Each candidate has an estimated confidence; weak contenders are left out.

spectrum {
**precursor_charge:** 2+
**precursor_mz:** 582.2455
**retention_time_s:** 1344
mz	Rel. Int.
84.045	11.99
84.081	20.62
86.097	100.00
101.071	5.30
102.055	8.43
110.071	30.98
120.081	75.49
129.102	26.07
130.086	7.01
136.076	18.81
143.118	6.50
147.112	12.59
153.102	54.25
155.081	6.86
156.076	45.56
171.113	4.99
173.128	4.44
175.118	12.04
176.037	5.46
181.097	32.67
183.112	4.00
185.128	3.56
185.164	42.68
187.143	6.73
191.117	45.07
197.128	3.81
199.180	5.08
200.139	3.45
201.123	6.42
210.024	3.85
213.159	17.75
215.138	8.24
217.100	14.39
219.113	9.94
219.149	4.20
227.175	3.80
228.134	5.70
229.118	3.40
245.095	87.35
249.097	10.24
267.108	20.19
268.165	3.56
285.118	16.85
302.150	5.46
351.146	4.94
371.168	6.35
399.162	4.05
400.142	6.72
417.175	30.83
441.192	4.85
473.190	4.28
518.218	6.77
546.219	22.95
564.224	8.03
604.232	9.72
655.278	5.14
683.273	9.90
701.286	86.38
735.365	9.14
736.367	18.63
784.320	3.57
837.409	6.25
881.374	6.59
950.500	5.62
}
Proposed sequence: AFPM[Oxidation]PGFDEH, 0.99
Mods: oxidation on M4; Molecular formula: C53H70N12O16S; Monoisotopic mass: 1162.4753 Da; Precursor error: +0.9 ppm; Cleavages seen: 6 of 9; Measured neutral mass: 1162.476 Da; Residues whose order the peaks leave open: A1-F2, P3-M4, G6-F7
Peak labels: y(1) 156.076, y(2) 285.118, y(3) 400.142, y(5) 604.232, y(6) 701.286, y(6)(2+) 351.146, y(8)(2+) 473.190, b(2) 219.113, y(2)-H2O 267.108, y(6)-H2O 683.273, y(7)-CH4SO 784.320, y(8)-CH4SO 881.374, y(8)-CH4SO(2+) 441.192, a(2) 191.117, PGF internal 302.150, PGFD internal 417.175, PGFDE internal 546.219, imm(E-H2O) 84.045, imm(E) 102.055, imm(H) 110.071, imm(F) 120.081

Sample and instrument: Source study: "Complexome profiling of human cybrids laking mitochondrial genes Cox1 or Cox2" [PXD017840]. The sample was taken from Homo sapiens. Recorded for this sample: run type: fraction series; strain: 143B osteosarcoma-derived cybrid; genotype: lacking mitochondrial MT-CO2 (Cox2); extract: blue-native gel slice, in-gel tryptic digest; fraction: 30. Peptides were generated by digestion with trypsin. Recorded with HCD fragmentation (instrument: Q Exactive).